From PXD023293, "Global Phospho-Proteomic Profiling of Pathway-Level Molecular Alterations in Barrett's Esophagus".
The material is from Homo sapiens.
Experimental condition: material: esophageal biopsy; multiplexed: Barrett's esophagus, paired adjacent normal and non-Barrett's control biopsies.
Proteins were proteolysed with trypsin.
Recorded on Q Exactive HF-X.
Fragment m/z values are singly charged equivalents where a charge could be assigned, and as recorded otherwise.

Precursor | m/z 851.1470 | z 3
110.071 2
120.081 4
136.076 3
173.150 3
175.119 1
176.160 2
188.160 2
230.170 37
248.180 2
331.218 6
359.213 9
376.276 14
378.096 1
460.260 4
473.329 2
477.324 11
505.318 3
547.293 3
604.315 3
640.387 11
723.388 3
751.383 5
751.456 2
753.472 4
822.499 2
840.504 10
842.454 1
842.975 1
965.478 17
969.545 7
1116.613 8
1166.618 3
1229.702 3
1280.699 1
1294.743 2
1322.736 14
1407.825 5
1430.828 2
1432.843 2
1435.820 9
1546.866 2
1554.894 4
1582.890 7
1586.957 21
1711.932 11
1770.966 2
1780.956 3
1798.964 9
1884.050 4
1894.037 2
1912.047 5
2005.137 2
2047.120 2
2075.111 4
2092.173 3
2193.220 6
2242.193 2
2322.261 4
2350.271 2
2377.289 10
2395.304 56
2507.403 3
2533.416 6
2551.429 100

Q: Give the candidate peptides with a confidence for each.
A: (tmt)-ETSGFVDK(tmt)LFESLYTK(tmt), probability 99%

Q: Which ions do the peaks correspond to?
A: 120.081 is imm F; 136.076 is imm Y; 230.170 is cleaved tag; 331.218 is a1; 359.213 is b1; 376.276 is y1; 460.260 is b2; 477.324 is y2; 547.293 is b3; 604.315 is b4; 640.387 is y3; 723.388 is a5; 751.383 is b5; 753.472 is y4; 822.499 is y5-H2O; 840.504 is y5; 842.975 is y10-NH3^2+; 965.478 is b7; 969.545 is y6; 1116.613 is y7; 1229.702 is y8; 1294.743 is a8; 1322.736 is b8; 1407.825 is a9; 1435.820 is b9; 1554.894 is a10; 1582.890 is b10; 1586.957 is y9; 1711.932 is b11; 1770.966 is a12; 1780.956 is b12-H2O; 1798.964 is b12; 1884.050 is a13; 1894.037 is b13-H2O; 1912.047 is b13; 2005.137 is y13; 2047.120 is a14; 2075.111 is b14; 2092.173 is y14; 2193.220 is y15; 2551.429 is prec

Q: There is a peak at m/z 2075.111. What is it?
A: Peak at m/z 2075.111, assigned b14: the first 14 residues (ETSGFVDKLFESLY), charge 1+.

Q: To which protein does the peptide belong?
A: RNA-binding protein 27 (RBM27, Q9P2N5), residues 60 to 75.